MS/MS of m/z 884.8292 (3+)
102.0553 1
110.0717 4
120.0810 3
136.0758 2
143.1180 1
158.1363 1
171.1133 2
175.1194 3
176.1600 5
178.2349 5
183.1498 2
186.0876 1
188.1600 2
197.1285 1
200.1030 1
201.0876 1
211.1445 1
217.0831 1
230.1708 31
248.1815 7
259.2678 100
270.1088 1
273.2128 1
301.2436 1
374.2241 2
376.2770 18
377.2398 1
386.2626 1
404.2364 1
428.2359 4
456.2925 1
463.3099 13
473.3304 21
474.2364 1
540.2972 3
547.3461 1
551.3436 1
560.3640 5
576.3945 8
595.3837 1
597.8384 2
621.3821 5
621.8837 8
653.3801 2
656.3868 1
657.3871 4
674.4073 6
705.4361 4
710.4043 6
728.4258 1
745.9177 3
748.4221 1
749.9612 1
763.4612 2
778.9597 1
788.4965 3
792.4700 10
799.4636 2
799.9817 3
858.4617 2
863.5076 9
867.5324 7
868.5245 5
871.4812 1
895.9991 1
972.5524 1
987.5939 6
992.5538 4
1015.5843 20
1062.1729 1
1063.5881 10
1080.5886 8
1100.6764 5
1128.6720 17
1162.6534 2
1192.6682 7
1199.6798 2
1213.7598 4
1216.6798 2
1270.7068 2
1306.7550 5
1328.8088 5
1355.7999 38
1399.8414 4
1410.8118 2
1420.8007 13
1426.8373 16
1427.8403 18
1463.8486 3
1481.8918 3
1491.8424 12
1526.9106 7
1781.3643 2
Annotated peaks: 376.2770 (y1), 463.3099 (y2), 576.3945 (y3), 705.4361 (y4), 792.4700 (y5), 863.5076 (y6), 992.5538 (y7), 1063.5881 (y8), 1162.6534 (y9), 540.2972 (b5^2), 1192.6682 (b6), 653.3801 (b7^2), 710.4043 (b8^2), 745.9177 (b9^2), 428.2359 (b2-CH4SO), 1015.5843 (b5-CH4SO), 1128.6720 (b6-CH4SO), 1355.7999 (b8-CH4SO), 1426.8373 (b9-CH4SO), 102.0553 (immonium E), 230.1708 (tag ion), 1427.8403 (b9-CH4SO M+1)
Sequence: [+229.1629]-M[+15.9949]N[+0.9840]K[+229.1629]TELINAVAEASELSK[+229.1629] (95%)
PTMs: a TMT 6/10/11-plex tag on the N-terminus, oxidation on M1, deamidation on N2, a TMT 6/10/11-plex tag on K3 and a TMT 6/10/11-plex tag on K18 | Elemental formula: C106[13C]12H201N24[15N]3O38S | Calculated monoisotopic mass: 2651.4660 Da | Error: -0.1 ppm | Share of listed intensity explained: 43% | Source protein: DNA-binding protein HU 1 (hbs, P08821) | Protein positions: 1-18 | Residues the ladder does not order: M1-E5

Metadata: Species: Bacillus subtilis PY79. Recorded for this sample: strain: PY79; material: mature spores; extract: high pH reversed-phase peptide fraction; fraction: 5. The protease used was trypsin. Instrument: Orbitrap Fusion.